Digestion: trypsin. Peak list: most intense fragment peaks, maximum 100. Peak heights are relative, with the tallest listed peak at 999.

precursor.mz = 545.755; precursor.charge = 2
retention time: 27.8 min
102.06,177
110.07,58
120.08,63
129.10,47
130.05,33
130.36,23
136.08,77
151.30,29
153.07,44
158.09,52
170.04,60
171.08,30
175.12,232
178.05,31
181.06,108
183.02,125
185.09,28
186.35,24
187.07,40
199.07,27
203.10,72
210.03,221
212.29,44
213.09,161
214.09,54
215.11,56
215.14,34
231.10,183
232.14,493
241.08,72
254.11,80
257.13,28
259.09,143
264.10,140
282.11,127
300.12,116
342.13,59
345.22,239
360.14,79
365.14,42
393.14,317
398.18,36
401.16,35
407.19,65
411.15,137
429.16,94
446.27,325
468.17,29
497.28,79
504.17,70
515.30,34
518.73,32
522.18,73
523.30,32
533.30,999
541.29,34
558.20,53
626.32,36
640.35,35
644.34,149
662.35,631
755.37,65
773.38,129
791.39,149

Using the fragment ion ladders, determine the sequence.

Precursor neutral mass is 1089.495 Da (m/z 545.755, charge state 2+).

y series, C-terminal residue first, counted from water plus a proton (19.018):
y1 175.12: +156.10 = R
y2 232.14: +57.02 = G
y3 345.22: +113.08 = L/I
y4 446.27: +101.05 = T
y5 533.30: +87.03 = S
y6 662.35: +129.05 = E
y7 791.39: +129.04 = E
Step from the final y ion to the whole peptide (MH+): 299.11 = a gap, not read here

b ions, from the N-terminus, starting at a proton (1.007):
b(n) 199.07: +198.06 = a gap, not read here
b(n) 300.12: +101.05 = T
b(n) 429.16: +129.04 = E
b(n) 558.20: +129.04 = E

Combined: [198.06]TEESTLGR. These steps give only the mass of each gap. Any L could be I.

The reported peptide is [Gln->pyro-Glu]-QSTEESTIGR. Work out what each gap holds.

[Gln->pyro-Glu]-QS weighs 198.064, for the gap of 198.06.
Peptide mass: 1089.494 Da (calculated).

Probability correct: 99%
Peak annotations:
102.06: E immonium
158.09: y1-17
171.08: a2
175.12: y1
181.06: b2-18
199.07: b2
203.10: internal-TE-28
213.09: internal-TE-18
215.11: y2-17
215.14: internal-TI
231.10: internal-TE
232.14: y2
241.08: internal-EE-18
259.09: internal-EE
282.11: b3-18
300.12: b3
342.13: internal-TEE-18
345.22: y3
360.14: internal-TEE
401.16: a4
411.15: b4-18
429.16: b4
446.27: y4
533.30: y5
558.20: b5
644.34: y6-18
662.35: y6
773.38: y7-18
791.39: y7